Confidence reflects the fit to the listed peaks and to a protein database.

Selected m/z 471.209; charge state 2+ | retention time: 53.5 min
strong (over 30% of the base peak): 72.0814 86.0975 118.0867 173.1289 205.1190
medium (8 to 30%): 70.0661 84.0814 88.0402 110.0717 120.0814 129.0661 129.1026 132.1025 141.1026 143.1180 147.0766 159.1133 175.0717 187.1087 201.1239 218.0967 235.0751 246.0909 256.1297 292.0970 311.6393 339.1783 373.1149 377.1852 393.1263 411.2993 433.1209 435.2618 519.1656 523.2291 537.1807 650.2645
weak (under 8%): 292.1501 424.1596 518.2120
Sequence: NMM[Oxidation]SGISSV, 98%
Mods: oxidation on M3
Bond coverage: 6 of 8
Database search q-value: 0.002
Protein match: Casein kinase II subunit alpha (CSNK2A1, P68400)
Residues: 350-358
Measured neutral mass: 940.403 Da
Stretches of unproven order: N1-M2, S4-G5
Peak assignments:
  118.09 y1
  205.12 y2
  292.15 y3
  246.09 b2
  393.13 b3
  537.18 b5
  650.26 b6
  187.11 y2-H2O
  519.17 b5-H2O
  218.10 a2
  147.08 internal SS-CO
  173.13 internal IS-CO
  175.07 internal SS
  201.12 internal IS
  235.08 internal M[Oxidation]S
  292.10 internal M[Oxidation]SG
  72.08 Imm-V
  86.10 Imm-L/I

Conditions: Source species: Homo sapiens. The sample: extract: MHC class I immunoprecipitated peptides. The workflow contained no protease digestion step. Tandem mass spectra were obtained on orbitrap.